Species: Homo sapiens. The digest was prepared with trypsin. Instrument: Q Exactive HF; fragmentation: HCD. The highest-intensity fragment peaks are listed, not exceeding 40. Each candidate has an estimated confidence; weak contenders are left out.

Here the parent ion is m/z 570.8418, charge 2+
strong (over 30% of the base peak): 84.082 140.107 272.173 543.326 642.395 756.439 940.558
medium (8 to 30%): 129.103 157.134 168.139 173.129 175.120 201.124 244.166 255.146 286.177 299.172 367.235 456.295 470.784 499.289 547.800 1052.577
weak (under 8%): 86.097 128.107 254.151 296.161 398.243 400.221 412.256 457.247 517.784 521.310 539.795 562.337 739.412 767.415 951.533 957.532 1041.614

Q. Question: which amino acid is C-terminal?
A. Arginine, R.

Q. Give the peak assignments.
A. 175.12 y1 | 272.17 y2 | 456.30 y3 | 543.33 y4 | 642.40 y5 | 756.44 y6 | 940.56 y7 | 470.78 y7²⁺ | 1041.61 y8 | 521.31 y8²⁺ | 201.12 b2 | 499.29 b4 | 255.15 y2-NH3 | 739.41 y6-NH3 | 367.24 b3-H2O | 173.13 a2 | 286.18 TK(+56.03) internal | 299.17 K(+56.03)N internal | 398.24 K(+56.03)NV internal | 400.22 TK(+56.03)N internal

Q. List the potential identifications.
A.
#1 VTK(+56.03)NVSK(+56.03)PR	0.90

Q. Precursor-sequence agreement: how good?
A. Theoretical m/z 570.8404; mass error +2.4 ppm.